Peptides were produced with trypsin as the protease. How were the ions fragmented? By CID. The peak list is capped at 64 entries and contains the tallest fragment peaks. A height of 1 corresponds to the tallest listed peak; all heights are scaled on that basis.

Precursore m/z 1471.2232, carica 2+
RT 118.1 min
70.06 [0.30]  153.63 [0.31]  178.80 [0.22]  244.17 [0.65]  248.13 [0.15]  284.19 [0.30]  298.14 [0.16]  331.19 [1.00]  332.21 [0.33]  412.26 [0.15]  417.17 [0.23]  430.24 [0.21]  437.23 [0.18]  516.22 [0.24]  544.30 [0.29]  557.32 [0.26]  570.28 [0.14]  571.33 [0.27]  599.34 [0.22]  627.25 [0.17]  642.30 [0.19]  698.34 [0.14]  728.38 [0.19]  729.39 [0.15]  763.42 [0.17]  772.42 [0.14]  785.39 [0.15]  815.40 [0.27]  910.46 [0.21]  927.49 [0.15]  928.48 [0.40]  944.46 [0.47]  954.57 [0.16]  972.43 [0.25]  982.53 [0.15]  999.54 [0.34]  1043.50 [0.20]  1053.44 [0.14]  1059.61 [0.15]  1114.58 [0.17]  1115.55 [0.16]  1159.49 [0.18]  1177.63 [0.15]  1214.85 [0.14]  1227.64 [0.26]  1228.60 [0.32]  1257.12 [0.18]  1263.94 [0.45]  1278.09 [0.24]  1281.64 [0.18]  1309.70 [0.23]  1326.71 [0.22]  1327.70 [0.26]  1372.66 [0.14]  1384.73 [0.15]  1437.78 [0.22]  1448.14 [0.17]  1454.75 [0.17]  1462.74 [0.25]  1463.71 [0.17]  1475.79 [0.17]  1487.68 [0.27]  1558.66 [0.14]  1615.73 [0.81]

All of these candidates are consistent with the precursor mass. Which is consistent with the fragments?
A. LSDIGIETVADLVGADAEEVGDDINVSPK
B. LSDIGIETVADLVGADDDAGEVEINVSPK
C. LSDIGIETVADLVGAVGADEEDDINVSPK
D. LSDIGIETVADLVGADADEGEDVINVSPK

Option: A; peptide: LSDIGIETVADLVGADAEEVGDDINVSPK. Per candidate, the matched b and y ions number 17 for A, 15 for B, 15 for C and 15 for D.

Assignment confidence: secure
Assignments:
ion	m/z
P immonium	70.06
y2	244.17
b3-H2O	298.14
y3	331.19
y4-H2O	412.26
b6	599.34
b7	728.38
y7	772.42
b9	928.48
y9	944.46
b10	999.54
b11	1114.58
b12	1227.64
y24(2+)	1228.60
y25(2+)	1257.12
b13	1326.71
y13	1372.66
b15	1454.75
prec-NH3(2+)	1462.74
y14	1487.68
y16	1615.73